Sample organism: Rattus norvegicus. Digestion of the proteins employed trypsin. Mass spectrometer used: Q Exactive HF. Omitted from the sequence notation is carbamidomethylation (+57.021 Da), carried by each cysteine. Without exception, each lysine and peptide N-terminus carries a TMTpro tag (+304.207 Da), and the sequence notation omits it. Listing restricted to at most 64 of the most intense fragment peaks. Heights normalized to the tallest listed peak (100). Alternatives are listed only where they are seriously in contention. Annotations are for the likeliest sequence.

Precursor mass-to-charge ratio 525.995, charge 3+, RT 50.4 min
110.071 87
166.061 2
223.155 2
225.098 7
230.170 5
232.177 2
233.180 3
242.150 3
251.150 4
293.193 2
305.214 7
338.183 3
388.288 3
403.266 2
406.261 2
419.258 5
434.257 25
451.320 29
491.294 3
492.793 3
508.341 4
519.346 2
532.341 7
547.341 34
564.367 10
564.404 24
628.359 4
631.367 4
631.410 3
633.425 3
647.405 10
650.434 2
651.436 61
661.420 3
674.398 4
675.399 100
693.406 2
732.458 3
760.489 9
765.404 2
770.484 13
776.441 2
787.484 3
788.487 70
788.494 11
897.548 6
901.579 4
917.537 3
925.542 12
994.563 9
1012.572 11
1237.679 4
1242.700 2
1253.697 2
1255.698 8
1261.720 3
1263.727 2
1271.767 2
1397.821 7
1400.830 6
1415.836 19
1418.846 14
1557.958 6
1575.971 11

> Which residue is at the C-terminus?
K, lysine.

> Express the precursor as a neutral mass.
1574.963 Da, the result of (m/z minus 1.00728) times 3.

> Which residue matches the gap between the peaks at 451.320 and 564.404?
Observed difference: 113.084. Matching residue: leucine or isoleucine (L/I). Residue mass: 113.084.

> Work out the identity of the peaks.
110.071 imm H, 223.155 internal-IH-28, 225.098 internal-HS, 242.150 internal-LQ, 251.150 internal-IH, 305.214 tag ion, 338.183 internal-IHS, 406.261 a1, 434.257 b1, 451.320 y1, 519.346 a2, 547.341 b2, 564.404 y2, 633.425 y3-18, 647.405 a3, 651.436 y3, 675.399 b3, 760.489 a4, 770.484 y4-18, 788.487 b4, 788.494 y4, 897.548 a5, 901.579 y5, 925.542 b5, 994.563 b6-18, 1012.572 b6, 1575.971 precursor

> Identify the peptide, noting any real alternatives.
ELQIHSLK, 99%

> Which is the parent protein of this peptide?
Family with sequence similarity 169, member A (Fam169a, A0A8I6G2A6), residues 303 to 310.

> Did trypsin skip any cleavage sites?
None.

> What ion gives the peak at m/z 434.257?
The signal at m/z 434.257 is annotated b1: the first residue (E), charge 1+.

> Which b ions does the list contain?
b1, b2, b3, b4, b5 and b6.